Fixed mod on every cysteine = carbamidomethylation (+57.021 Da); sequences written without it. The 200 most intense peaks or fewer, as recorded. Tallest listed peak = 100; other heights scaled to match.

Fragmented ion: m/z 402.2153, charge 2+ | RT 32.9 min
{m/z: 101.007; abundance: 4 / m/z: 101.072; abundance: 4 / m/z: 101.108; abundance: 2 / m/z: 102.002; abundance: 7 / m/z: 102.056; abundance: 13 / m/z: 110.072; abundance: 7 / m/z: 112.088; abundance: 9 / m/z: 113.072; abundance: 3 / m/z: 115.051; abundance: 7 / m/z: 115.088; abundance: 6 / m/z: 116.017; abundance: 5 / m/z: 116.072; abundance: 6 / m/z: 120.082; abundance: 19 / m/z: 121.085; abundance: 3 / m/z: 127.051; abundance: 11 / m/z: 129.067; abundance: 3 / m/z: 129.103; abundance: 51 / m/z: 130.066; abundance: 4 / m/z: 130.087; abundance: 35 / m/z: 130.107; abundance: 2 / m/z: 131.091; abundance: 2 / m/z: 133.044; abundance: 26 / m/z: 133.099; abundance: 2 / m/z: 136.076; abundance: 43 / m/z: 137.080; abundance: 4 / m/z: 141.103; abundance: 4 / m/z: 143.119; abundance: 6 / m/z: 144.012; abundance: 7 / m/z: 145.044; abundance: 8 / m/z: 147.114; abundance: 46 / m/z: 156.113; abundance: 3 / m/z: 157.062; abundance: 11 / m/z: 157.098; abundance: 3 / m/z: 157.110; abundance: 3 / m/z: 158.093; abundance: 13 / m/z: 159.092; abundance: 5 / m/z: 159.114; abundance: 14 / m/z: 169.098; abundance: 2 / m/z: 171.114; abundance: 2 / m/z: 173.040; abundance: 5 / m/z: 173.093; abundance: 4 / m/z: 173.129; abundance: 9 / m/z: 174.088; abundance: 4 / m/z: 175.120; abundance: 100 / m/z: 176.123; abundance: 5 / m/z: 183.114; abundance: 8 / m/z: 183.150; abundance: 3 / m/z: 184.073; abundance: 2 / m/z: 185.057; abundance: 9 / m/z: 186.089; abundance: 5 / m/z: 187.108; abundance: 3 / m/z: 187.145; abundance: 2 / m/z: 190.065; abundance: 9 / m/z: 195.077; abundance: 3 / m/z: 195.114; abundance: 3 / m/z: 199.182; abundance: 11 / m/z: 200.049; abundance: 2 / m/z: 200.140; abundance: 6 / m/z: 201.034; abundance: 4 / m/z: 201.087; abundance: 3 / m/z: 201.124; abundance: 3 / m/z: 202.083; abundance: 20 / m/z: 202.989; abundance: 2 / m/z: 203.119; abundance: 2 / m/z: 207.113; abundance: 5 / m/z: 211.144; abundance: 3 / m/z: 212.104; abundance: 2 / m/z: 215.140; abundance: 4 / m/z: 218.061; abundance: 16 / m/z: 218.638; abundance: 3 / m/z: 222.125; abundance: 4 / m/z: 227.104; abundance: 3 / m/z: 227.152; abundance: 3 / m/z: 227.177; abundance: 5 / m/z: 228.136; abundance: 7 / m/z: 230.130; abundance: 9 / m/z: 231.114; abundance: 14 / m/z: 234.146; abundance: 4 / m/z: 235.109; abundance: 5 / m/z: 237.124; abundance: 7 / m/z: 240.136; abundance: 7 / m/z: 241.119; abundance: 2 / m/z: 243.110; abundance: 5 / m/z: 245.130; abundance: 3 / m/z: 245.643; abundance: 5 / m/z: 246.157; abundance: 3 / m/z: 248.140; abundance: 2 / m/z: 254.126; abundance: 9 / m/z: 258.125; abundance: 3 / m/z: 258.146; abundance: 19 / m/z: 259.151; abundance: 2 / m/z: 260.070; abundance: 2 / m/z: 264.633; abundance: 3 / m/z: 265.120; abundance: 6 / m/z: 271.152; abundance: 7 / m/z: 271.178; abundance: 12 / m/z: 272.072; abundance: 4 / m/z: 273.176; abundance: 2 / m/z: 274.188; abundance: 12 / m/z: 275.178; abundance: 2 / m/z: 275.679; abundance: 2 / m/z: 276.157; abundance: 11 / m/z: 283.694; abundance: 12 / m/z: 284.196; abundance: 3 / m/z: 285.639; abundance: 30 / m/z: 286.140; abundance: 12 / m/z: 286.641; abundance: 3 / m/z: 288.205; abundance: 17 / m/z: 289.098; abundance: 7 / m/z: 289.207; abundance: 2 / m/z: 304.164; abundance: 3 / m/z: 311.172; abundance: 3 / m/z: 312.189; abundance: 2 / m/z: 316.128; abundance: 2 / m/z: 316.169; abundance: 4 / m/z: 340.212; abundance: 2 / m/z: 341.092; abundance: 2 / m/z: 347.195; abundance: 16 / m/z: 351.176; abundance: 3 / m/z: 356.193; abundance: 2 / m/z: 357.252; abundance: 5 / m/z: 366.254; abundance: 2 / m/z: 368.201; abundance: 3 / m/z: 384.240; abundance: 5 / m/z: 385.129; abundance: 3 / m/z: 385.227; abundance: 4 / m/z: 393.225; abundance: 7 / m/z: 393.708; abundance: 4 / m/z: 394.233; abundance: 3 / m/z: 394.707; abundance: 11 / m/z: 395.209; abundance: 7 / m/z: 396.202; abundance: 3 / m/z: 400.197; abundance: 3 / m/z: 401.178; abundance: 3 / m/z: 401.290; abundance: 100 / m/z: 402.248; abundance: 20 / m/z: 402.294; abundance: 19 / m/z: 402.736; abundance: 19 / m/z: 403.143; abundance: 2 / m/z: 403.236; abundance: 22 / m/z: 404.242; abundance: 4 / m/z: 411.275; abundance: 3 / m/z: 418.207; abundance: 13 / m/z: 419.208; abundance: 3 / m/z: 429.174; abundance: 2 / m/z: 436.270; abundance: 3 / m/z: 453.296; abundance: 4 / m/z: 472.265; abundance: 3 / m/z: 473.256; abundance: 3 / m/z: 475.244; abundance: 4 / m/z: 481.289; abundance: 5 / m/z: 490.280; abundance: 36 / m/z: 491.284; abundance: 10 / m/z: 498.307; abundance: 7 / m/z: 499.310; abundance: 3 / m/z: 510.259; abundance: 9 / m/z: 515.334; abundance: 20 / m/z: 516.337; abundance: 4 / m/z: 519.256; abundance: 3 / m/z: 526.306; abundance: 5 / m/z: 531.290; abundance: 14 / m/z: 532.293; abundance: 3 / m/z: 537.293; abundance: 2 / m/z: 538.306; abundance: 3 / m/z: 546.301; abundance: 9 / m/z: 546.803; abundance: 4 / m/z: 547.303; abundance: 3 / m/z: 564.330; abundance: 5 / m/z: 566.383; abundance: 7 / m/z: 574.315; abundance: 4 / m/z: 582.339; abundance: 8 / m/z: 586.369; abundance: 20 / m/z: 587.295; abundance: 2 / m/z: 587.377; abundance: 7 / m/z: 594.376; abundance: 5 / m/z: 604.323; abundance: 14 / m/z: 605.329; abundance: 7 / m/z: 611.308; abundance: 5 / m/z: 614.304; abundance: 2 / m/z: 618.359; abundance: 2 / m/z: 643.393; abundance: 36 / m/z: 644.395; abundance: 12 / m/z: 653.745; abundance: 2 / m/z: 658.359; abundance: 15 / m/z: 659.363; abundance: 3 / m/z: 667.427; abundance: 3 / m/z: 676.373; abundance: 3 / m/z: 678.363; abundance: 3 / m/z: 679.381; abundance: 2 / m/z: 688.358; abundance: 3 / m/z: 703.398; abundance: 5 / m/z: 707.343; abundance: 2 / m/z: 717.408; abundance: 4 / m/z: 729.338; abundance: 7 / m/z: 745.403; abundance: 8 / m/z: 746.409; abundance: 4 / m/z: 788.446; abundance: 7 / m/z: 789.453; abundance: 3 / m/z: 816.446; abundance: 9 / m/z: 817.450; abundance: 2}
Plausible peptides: {"CGANILR": "95%"}
Molecular formula: C32H58N12O10S; Mass error: +5.1 ppm; Intensity explained: 21%; Bonds covered: 5 of 6; Source protein: ADP/ATP translocase (PET9, Q5A516); Species: Candida albicans; Residues whose order the peaks leave open: N4-I5
Peak annotations: y1+ 175.120; y6+ 643.393; a1+ 133.044; y4+ 515.334; y5+ 586.369; y2+ 288.205; b2+ 218.061; y1-NH3+ 158.093; y2-NH3+ 271.178; y6+ isotope 644.395; imm R-NH3 112.088; a2+ 190.065; y4-NH3+ 498.307; y5+ isotope 587.377; b3+ 289.098; GAN internal 243.110; y1+ isotope 176.123; y4+ isotope 516.337; y1-H2O+ 157.110; b4-H2O+ 385.129; y4-NH3+ isotope 499.310; y2+ isotope 289.207; b2-H2O+ 200.049; GANI internal 356.193

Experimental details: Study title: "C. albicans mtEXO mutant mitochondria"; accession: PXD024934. Source organism: Candida albicans. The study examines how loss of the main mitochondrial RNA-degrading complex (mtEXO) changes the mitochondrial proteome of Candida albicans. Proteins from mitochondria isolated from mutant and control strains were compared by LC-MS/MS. Experimental condition: material: isolated mitochondria; extract: FASP trypsin digest. The proteins were cleaved with trypsin. Mass spectrometer LTQ Orbitrap Elite, fragmentation HCD.